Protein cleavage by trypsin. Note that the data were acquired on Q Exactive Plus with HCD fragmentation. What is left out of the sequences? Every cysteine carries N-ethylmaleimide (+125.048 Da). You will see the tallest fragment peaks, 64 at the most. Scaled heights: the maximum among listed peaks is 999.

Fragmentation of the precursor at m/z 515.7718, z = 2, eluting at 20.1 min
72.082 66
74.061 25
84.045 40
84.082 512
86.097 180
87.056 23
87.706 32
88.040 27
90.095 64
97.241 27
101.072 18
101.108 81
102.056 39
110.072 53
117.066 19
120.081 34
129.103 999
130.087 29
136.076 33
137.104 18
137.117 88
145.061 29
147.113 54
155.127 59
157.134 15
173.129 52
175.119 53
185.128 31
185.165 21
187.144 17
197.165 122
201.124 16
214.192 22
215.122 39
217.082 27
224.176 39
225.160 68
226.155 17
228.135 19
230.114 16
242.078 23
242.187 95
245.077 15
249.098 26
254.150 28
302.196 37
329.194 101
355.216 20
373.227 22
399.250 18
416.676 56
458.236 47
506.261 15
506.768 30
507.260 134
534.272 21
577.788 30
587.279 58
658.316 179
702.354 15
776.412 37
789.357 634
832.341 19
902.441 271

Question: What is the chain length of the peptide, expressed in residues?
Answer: It contains 9 residues.

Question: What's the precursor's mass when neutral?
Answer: 1029.529 Da; that is (m/z − 1.00728) times 2.

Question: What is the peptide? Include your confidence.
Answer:
1. KIMAEEGPR (confidence 0.99)

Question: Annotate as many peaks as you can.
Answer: E-H2O immonium = 84.045 | K-NH3 immonium = 84.082 | L/I immonium = 86.097 | a1 = 101.108 | E immonium = 102.056 | y1 = 175.119 | a2 = 214.192 | b2-H2O = 224.176 | b2-NH3 = 225.160 | b2 = 242.187 | y3 = 329.194 | b3-H2O = 355.216 | b3 = 373.227 | y4 = 458.236 | precursor-H2O^2 = 506.768 | precursor-NH3^2 = 507.260 | y5 = 587.279 | y6 = 658.316 | b6 = 702.354 | y7 = 789.357 | y8 = 902.441

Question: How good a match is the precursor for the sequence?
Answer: By calculation the m/z is 515.7711, which means an error of +1.3 ppm.